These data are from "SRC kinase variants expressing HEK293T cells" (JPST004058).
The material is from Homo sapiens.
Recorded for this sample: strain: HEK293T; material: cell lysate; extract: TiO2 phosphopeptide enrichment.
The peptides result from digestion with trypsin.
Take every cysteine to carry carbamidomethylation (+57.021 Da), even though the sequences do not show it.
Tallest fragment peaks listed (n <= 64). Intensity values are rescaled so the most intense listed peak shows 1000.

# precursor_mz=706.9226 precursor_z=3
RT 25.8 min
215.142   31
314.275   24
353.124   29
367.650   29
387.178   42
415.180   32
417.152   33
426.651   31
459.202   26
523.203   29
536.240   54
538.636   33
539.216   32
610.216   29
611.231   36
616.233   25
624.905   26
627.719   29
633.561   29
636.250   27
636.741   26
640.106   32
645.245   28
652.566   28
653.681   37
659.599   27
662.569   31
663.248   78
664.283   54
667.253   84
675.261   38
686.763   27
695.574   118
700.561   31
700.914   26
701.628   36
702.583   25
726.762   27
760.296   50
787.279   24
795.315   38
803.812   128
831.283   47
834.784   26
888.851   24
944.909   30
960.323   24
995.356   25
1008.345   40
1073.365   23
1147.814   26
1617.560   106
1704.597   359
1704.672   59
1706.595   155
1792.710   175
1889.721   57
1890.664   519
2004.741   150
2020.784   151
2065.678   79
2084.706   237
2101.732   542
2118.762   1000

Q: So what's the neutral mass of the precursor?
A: Subtract 1.00728 from the m/z and multiply the result by 3: 2117.746 Da.

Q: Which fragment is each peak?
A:
mz,ion
664.283,y6
831.283,y7 +S(ph)
960.323,y8 +E
1617.560,y13
1704.597,y14 +S
1890.664,y15 +W
2004.741,y16 +N
415.180,b3 +NNW
686.763,y12-H3PO4^2+
760.296,y13-H3PO4^2+
803.812,y14-H3PO4^2+
1792.710,y15-H3PO4
387.178,a3
700.914,precursor-H2O^3+
2118.762,precursor

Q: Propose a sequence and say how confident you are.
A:
1) NNWSFDHEEES(ph)EGDTDK	98%

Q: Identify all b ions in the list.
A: b3.

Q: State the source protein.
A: Sentrin-specific protease 6 (SENP6, Q9GZR1), residues 32 to 48.